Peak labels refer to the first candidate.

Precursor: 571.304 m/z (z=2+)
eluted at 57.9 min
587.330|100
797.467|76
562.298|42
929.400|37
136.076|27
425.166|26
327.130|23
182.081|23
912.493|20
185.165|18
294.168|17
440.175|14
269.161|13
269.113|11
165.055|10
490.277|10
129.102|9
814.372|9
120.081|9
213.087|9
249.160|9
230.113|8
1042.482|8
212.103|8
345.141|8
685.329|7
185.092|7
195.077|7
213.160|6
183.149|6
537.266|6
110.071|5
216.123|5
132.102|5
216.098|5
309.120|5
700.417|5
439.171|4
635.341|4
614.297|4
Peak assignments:
120.081: imm F
212.103: b2-H2O+
213.087: b2-NH3+
230.113: b2+
294.168: y5++
327.130: b3-H2O+
345.141: b3+
425.166: b4-NH3+
490.277: y4+
537.266: b5-H2O+
562.298: precursor-H2O++
587.330: y5+
700.417: y6+
797.467: y7+
912.493: y8+
Best hit: QTDPLPPARF - high
PTMs: none | Calculated monoisotopic mass: 1140.5928 Da | Matched intensity: 58% | Cleavages seen: 5 of 9 | From protein: Receptor-type tyrosine-protein phosphatase beta (PTPRB, P23467)

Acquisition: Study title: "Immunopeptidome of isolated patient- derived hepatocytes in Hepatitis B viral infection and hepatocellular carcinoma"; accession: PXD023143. Origin (species): Homo sapiens. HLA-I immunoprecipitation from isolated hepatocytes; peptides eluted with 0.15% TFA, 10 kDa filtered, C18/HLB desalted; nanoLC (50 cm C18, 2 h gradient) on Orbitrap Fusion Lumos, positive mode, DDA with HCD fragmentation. The sample: extract: HLA-I bound peptides (immunoprecipitation). The spectra come from peptides that were not subjected to protease digestion. Fragmentation was carried out by HCD, with Orbitrap Fusion Lumos as the instrument.